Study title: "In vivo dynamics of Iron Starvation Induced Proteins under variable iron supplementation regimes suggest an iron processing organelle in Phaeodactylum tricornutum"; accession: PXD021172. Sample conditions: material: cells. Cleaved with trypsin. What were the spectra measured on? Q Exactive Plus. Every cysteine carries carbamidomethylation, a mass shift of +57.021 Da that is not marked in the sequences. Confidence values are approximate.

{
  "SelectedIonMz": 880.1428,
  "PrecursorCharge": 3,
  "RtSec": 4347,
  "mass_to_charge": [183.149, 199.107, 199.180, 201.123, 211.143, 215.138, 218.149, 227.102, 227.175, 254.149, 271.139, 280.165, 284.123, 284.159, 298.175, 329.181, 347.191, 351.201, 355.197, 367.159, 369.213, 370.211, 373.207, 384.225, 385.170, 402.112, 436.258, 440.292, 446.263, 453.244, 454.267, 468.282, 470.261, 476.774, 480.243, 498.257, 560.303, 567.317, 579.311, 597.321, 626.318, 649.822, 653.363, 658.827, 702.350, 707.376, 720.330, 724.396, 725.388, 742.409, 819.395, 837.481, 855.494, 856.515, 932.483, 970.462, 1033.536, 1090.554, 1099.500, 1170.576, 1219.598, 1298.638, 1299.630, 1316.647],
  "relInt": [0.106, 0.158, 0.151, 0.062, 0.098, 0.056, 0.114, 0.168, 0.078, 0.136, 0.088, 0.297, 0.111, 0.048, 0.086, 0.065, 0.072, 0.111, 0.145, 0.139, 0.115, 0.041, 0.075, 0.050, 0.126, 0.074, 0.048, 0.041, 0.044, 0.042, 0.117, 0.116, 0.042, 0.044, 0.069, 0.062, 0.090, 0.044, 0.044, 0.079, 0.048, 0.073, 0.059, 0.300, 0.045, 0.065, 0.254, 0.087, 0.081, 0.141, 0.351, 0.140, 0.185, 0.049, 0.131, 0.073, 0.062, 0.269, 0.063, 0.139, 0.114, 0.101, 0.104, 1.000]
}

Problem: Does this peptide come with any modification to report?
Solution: No, none to report.

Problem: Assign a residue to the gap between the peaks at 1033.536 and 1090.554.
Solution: The difference is 57.018, which corresponds to glycine (G), residue mass 57.021.

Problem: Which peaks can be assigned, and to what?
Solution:
y12+	1316.647
y7+	819.395
y12++	658.827
PLS-H2O internal	280.165
y10+	1090.554
y6+	720.330
b9+	855.494
PE internal	227.102
PE-CO internal	199.107
b4-H2O+	355.197
b8+	742.409
b9-H2O+	837.481
b3-H2O+	254.149
y8+	932.483
PEGT internal	385.170
b5-H2O+	454.267
PLSAV internal	468.282
PLSA internal	369.213
y11+	1219.598
y2+	218.149
PEG internal	284.123
LP-CO internal	183.149
y12-NH3+	1299.630
y12-H2O+	1298.638
LP internal	211.143
y5+	560.303
VGN internal	271.139
b8-H2O+	724.396
PLS internal	298.175
b8-NH3+	725.388
PEGTIV internal	597.321
b4+	373.207
y12-H2O++	649.822
y3+	347.191
y3-H2O+	329.181
PEGTI internal	498.257
y2-NH3+	201.123
y9+	1033.536
LT internal	215.138
GNVL internal	384.225
b7-NH3+	626.318
y4+	446.263
VGNV internal	370.211

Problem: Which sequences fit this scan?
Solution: ASLTVGNVLPLSAVPEGTIVCNVEAK [0.99]

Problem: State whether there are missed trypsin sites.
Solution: Missed sites: 0.

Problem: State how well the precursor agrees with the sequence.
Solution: m/z (calc) = 880.1422; error = +0.7 ppm.